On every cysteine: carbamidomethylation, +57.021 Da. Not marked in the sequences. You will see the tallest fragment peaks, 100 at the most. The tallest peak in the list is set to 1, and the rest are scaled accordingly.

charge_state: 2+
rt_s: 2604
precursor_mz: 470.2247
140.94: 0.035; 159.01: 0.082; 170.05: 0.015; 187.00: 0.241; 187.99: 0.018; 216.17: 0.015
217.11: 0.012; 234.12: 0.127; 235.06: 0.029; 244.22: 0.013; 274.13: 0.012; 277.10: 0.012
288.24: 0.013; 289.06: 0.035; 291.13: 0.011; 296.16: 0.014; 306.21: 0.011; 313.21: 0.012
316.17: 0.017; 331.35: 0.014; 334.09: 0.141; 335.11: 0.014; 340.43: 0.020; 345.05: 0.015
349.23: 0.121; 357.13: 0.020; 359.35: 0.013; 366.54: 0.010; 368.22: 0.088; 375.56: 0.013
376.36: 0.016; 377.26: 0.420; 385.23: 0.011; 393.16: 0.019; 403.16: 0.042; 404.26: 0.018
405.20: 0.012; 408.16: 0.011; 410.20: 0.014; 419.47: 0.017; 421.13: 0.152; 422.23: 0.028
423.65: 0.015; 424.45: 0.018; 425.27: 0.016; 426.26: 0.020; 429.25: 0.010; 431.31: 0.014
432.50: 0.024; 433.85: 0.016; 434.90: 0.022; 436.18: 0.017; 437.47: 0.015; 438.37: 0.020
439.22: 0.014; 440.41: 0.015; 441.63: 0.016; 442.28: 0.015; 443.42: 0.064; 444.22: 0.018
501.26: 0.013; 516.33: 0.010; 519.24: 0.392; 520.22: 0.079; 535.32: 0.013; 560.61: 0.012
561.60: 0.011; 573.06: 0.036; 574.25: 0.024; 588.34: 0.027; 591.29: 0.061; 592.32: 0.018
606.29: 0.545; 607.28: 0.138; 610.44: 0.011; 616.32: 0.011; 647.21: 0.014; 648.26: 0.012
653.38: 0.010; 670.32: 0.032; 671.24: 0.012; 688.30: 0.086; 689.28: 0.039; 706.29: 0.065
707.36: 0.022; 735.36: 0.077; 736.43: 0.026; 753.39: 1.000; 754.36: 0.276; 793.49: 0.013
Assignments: {"y2": 234.12, "y3": 349.23, "y5": 519.24, "y6": 606.29, "y7": 753.39, "y7(2+)": 377.26, "b2": 187.00, "b3": 334.09, "b4": 421.13, "b6": 591.29, "b7": 706.29, "y6-18": 588.34, "y7-18": 735.36, "y7-18(2+)": 368.22, "b4-18": 403.16, "b7-18": 688.30, "a2": 159.01, "b4 M+1": 422.23, "y5 M+1": 520.22, "b6 M+1": 592.32, "y6 M+1": 607.28, "b7 M+1": 707.36, "y7-18 M+1": 736.43, "y7 M+1": 754.36}
Candidates:
* GEFSGLDSK (prob. 99%)
Bond coverage: 5 of 8
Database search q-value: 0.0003
From protein: Probable nicotinate-nucleotide adenylyltransferase (nadD, Q600I1)
Species: Mesomycoplasma hyopneumoniae
Order taken from the database: G1-E2, G5-L6, S8-K9

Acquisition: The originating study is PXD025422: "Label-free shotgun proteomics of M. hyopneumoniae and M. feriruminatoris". The study's record names Mesomycoplasma hyopneumoniae 232 and Mycoplasma feriruminatoris. The sample: strain: 232; material: cells; medium: Hayflick medium without glucose with 0.5% sodium pyruvate; time: 48 h growth. The peptides result from digestion with trypsin. Precursors were fragmented using CID; instrument: LTQ Orbitrap Velos. Low-resolution MS/MS; allow 0.5 m/z on fragment masses.